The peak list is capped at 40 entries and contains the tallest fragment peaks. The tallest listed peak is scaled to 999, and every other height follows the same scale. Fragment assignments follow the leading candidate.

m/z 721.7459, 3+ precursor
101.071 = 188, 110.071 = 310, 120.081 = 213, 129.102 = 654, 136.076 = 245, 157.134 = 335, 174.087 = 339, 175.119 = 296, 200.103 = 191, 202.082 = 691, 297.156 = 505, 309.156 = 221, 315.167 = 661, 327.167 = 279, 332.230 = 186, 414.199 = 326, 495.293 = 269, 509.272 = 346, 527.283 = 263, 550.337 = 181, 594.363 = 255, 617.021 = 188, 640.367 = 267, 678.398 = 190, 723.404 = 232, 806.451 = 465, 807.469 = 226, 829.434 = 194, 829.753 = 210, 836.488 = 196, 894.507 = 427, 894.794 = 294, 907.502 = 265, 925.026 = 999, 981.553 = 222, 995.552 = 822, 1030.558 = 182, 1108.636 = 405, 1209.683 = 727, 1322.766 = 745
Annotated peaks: 332.230 [y3+ +GKK]; 495.293 [y4+ +Y]; 594.363 [y5+ +V]; 807.469 [y7+ +NV]; 894.507 [y8+ +S]; 995.552 [y9+ +T]; 1108.636 [y10+ +I]; 1209.683 [y11+ +T]; 1322.766 [y12+ +L]; 925.026 [y17++]; 617.021 [y17+++]; 202.082 [b2+ +NS]; 315.167 [b3+ +L]; 129.102 [y1-H2O+]; 297.156 [b3-H2O+]; 174.087 [a2+]; 309.156 [internal PTQ-H2O]; 327.167 [internal PTQ]; 414.199 [internal PTQS]; 527.283 [internal PTQSI]; 640.367 [internal PTQSIL]; 101.071 [immonium Q]; 136.076 [immonium Y]
Putative IDs:
- NSLPTQSILTITSNVVYGKK: high, 90%
Modified residues: none
Explained intensity: 70%
Cleavages seen: 11 of 19
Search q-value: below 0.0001
Protein match: Formate acetyltransferase (Amuc_1543, B2ULH7)
Taxon: Akkermansia muciniphila
Precursor neutral mass: 2162.216 Da

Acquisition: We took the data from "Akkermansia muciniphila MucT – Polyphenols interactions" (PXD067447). The sample was obtained from Akkermansia muciniphila ATCC BAA-835. The sample: strain: MucT (ATCC BAA-835); material: cells; medium: basal medium; treatment: vehicle control; time: 21 h. The digesting enzyme was trypsin. Fragment spectra were generated by HCD and measured on Orbitrap Exploris 480.